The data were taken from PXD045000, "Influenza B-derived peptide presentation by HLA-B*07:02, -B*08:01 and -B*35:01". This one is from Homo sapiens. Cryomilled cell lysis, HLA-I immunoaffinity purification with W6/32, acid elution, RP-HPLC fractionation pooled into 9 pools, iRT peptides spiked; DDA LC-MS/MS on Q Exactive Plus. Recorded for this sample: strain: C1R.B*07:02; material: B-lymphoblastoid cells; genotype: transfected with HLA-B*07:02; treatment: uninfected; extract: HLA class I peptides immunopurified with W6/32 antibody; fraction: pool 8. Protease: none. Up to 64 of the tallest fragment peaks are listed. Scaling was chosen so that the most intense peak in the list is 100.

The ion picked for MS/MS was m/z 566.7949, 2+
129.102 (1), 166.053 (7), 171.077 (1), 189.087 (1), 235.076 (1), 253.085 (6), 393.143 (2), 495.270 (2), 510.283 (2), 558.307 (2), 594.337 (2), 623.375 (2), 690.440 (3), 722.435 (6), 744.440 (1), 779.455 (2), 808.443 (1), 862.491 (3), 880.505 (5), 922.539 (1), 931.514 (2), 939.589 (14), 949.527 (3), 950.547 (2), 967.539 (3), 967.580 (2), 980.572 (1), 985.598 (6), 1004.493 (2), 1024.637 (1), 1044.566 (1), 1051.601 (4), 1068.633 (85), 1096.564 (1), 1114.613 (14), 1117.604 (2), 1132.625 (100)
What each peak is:
y1	166.053
y2	253.085
y9	1004.493
b4	510.283
b5	623.375
b6	722.435
b7	779.455
b8	880.505
b9	967.539
y2-CH4SO	189.087
y2-H2O	235.076
y4-H2O	393.143
b8-H2O	862.491
b9-H2O	949.527
Peptide matches:
* KPFHLVGTSM(ox) [probable, 90%]
Mods: oxidation on M10; Error: +0.5 ppm; Intensity explained: 15%; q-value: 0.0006; Measured neutral mass: 1131.575 Da; Residues the ladder does not order: P2-H4